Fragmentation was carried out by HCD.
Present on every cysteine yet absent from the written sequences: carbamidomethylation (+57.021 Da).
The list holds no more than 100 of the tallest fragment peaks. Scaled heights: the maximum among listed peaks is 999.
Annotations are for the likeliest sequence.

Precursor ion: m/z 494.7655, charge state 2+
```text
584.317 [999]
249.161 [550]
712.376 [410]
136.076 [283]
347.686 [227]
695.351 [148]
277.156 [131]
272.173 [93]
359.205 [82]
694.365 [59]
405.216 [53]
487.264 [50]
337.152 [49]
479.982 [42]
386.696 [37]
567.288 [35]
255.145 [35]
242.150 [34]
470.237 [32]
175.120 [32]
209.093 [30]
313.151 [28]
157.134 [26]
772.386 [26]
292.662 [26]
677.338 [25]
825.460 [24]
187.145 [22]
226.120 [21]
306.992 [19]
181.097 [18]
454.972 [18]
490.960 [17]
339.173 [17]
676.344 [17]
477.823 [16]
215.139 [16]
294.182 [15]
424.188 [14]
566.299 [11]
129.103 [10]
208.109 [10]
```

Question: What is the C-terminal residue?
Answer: Arginine, symbol R.

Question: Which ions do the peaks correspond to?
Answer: 175.12 is y_1, 272.17 is y_2, 359.21 is y_3, 487.26 is y_4, 584.32 is y_5, 292.66 is y_5++, 712.38 is y_6, 825.46 is y_7, 277.16 is b_2, 405.22 is b_3, 255.15 is y_2-NH3, 470.24 is y_4-NH3, 567.29 is y_5-NH3, 694.37 is y_6-H2O, 695.35 is y_6-NH3, 347.69 is y_6-H2O++, 249.16 is a_2, 226.12 is internal QP, 242.15 is internal IQ, 313.15 is internal PQS, 136.08 is imm. Y

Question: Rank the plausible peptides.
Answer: YIQPQSPR
Estimated confidence: 99%